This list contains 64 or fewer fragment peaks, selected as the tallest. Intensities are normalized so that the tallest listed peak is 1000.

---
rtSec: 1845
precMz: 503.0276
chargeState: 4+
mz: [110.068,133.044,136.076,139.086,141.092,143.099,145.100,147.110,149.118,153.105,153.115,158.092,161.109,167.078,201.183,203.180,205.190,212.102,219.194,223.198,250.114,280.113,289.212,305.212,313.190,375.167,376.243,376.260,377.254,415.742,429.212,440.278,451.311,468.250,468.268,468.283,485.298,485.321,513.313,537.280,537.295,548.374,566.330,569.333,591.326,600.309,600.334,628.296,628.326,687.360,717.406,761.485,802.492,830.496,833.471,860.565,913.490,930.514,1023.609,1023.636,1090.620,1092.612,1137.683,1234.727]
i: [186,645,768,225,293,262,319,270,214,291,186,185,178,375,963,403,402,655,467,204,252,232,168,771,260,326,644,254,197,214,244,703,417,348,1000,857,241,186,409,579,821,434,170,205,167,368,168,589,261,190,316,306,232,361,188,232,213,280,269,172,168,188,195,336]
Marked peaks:
451.311	y1+
548.374	y2+
761.485	y4+
860.565	y5+
1023.636	y6+
1137.683	y7+
569.333	y7++
1234.727	y8+
468.283	b1+
628.296	b2+
440.278	a1+
600.309	a2+
375.167	int PNY
687.360	int PNYVGR
133.044	immonium C(cam)
136.076	immonium Y
305.212	tag ion
Likeliest peptide: (+304.21)-YC(+57.02)FPNYVGRPK(+304.21)
Assignment confidence: secure, 99%
Elemental formula: C79[13C]14H141N23[15N]2O22S; Calculated mass: 2008.0814 Da; Share of listed intensity explained: 33%; Bonds covered: 9 of 10; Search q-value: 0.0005; Order not fixed by the main ion series: G8-R9

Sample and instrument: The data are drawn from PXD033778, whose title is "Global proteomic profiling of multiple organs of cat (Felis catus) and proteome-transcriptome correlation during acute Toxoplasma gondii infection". Species of origin: Felis catus. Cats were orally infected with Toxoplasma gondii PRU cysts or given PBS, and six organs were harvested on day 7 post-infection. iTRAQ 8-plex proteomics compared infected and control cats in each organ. The sample: time: 7 days post-infection. For digestion, trypsin was used. Run on TripleTOF 5600.